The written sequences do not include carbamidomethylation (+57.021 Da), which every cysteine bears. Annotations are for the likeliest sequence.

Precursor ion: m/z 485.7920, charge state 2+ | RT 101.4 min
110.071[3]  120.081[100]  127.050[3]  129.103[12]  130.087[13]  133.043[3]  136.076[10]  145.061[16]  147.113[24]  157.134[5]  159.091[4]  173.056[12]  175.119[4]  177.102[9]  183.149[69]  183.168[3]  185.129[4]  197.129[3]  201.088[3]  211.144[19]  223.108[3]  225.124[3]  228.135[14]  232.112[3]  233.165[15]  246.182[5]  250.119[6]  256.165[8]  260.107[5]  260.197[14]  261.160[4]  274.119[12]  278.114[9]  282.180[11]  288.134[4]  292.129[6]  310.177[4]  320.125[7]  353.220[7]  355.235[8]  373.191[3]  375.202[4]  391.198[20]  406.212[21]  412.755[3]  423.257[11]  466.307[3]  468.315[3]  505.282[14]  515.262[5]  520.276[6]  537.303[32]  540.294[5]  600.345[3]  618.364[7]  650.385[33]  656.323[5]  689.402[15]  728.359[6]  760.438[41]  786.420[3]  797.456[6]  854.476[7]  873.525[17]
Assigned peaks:
147.113  y1 +K
246.182  y2 +V
406.212  y3 +C
505.282  y4 +V
618.364  y5 +I
689.402  y6 +A
760.438  y7 +A
873.525  y8 +L
211.144  b2 +PL
282.180  b3 +A
353.220  b4 +A
466.307  b5 +I
129.103  y1-H2O
130.087  y1-NH3
183.149  a2
256.165  int LAA
355.235  int AAIV
373.191  int IVC
133.043  C(cam) immonium
ID: PLAAIVCVK (confident)
PTMs: only the fixed ones; Calculated mass: 969.5681 Da; Error: +1.4 ppm; Residues the ladder does not order: none

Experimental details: Protease: trypsin. Fragmentation: HCD.